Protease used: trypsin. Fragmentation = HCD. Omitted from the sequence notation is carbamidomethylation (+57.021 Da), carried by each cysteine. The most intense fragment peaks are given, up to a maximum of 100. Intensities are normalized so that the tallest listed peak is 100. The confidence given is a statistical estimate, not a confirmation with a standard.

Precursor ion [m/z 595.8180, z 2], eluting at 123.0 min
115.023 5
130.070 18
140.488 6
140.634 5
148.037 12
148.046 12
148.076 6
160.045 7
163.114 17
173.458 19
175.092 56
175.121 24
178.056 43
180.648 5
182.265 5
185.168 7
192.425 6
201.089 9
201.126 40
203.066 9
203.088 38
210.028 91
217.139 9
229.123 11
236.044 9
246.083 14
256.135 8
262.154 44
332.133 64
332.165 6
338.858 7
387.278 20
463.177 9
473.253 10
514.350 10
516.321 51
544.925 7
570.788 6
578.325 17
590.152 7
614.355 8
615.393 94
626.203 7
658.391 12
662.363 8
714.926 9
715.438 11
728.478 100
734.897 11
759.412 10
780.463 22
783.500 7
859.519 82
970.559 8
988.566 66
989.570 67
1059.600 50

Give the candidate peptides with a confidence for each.
  MAEMLVELVR, confident

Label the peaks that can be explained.
175.121	y(1)
387.278	y(3)
516.321	y(4)
615.393	y(5)
728.478	y(6)
859.519	y(7)
988.566	y(8)
1059.600	y(9)
203.088	b(2)
332.133	b(3)
463.177	b(4)
970.559	y(8)-18
175.092	a(2)
201.089	internal-AE
201.126	internal-VE-28
229.123	internal-VE
473.253	internal-EMLV
989.570	y(8) 13C

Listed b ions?
b2, b3 and b4.

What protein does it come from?
MORF4 family-associated protein 1 (MRFAP1, Q9Y605), residues 110 to 119.

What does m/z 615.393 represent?
m/z 615.393 is identified as y(5), representing the last 5 residues (VELVR), charge 1+.

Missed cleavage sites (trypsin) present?
There are none.